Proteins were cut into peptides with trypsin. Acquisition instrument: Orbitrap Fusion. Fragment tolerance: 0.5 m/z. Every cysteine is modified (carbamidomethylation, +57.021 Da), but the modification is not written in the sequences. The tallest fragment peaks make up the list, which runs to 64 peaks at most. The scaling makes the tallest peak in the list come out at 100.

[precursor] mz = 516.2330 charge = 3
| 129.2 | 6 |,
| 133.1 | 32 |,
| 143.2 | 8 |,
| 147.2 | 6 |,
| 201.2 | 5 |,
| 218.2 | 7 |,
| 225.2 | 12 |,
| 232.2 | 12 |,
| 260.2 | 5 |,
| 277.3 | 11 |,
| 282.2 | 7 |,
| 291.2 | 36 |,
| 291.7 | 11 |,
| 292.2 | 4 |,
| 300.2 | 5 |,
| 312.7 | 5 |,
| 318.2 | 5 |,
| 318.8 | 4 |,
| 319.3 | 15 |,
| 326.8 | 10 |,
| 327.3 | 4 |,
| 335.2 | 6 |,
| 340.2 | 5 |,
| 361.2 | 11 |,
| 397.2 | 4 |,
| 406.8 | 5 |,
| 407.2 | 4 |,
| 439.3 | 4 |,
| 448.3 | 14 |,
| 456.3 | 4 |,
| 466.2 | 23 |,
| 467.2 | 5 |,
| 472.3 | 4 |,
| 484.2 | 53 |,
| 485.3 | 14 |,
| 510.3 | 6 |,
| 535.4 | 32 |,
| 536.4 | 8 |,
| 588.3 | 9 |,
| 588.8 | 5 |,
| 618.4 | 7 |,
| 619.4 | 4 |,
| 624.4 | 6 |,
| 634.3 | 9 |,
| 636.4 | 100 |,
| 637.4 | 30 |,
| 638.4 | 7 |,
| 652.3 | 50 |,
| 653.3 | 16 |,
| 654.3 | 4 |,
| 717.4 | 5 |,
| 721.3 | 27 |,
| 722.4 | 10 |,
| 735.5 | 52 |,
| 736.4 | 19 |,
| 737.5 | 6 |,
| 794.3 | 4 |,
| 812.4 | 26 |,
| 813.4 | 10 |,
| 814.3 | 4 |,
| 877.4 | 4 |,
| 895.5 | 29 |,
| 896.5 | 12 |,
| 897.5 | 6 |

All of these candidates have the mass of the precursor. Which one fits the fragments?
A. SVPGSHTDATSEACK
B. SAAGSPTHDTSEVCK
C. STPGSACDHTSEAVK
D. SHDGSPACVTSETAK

Option D: SHDGSPACVTSETAK. The matched b and y ions number 1 for A, 2 for B, 2 for C and 19 for D.

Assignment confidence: 99%
Fragment ions: 147.2 y(1), 218.2 y(2), 319.3 y(3), 448.3 y(4), 535.4 y(5), 636.4 y(6), 735.5 y(7), 895.5 y(8), 225.2 b(2), 340.2 b(3), 397.2 b(4), 484.2 b(5), 291.2 b(6) 2+, 652.3 b(7), 326.8 b(7) 2+, 812.4 b(8), 406.8 b(8) 2+, 129.2 y(1)-H2O, 201.2 y(2)-NH3, 618.4 y(6)-H2O, 717.4 y(7)-H2O, 877.4 y(8)-H2O, 466.2 b(5)-H2O, 634.3 b(7)-H2O, 467.2 b(5)-H2O iso1, 485.3 b(5) iso1, 536.4 y(5) iso1, 637.4 y(6) iso1, 653.3 b(7) iso1, 736.4 y(7) iso1, 813.4 b(8) iso1, 896.5 y(8) iso1